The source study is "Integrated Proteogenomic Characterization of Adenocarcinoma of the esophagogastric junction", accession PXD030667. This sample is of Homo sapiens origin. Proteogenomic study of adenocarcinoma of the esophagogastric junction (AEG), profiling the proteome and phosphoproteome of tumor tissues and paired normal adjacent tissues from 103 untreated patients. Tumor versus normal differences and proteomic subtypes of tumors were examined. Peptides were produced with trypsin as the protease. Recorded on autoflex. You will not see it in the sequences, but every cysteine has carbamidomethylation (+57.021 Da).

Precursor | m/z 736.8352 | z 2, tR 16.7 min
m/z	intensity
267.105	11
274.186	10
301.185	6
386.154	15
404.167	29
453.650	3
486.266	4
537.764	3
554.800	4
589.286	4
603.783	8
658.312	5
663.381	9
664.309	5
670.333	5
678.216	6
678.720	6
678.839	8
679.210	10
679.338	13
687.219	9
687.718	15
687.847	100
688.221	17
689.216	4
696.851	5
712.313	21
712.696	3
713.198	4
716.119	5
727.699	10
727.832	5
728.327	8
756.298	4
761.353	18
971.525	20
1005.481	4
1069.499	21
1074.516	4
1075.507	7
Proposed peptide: HEHPPNPPVS(+79.97)PGK 0.99
Molecular formula: C62H94N19O21P
Precursor mass error: -3.4 ppm
Cleavages seen: 6 of 12
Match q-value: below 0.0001
Precursor neutral mass: 1471.656 Da
Order not fixed by the main ion series: H1-E2, P4-N6, P8-V9, P11-K13
Identified fragments: 301.185 [y3] | 664.309 [y6] | 761.353 [y7] | 1069.499 [y10] | 603.783 [y11^2] | 267.105 [b2] | 404.167 [b3] | 712.313 [b6] | 1005.481 [b9] | 663.381 [y7-98] | 971.525 [y10-98] | 486.266 [y10-98^2] | 554.800 [y11-98^2] | 386.154 [b3-18] | 1074.516 [b10-98] | 687.847 [precursor-98^2] | 727.832 [precursor-18^2] | 728.327 [precursor-17^2]